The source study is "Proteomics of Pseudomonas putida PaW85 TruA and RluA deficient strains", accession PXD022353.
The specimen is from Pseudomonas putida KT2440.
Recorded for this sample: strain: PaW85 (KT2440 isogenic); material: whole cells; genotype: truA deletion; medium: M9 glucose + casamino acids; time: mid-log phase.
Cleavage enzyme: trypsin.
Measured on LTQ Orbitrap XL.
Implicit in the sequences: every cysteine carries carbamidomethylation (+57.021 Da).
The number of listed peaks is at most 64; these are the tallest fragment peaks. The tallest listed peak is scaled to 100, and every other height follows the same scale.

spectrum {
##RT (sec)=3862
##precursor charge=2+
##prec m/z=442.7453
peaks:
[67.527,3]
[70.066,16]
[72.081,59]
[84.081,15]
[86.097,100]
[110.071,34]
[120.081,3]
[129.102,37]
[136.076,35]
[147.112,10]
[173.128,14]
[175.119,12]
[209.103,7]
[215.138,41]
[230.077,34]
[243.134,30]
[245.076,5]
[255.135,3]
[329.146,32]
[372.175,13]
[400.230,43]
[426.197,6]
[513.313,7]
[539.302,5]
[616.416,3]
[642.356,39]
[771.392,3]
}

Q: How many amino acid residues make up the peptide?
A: Residues: 8.

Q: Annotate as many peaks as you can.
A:
y1 +R: 175.12
y4 +PAG: 400.23
y5 +L: 513.31
y6 +E: 642.36
y7 +E: 771.39
b2 +LE: 243.13
b3 +E: 372.18
a2: 215.14
Imm-P: 70.07
Imm-L/I: 86.10

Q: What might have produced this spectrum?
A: LEELPAGR 99%

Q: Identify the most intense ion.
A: mz=86.097; ion=Imm-L/I; description=the immonium ion of leucine or isoleucine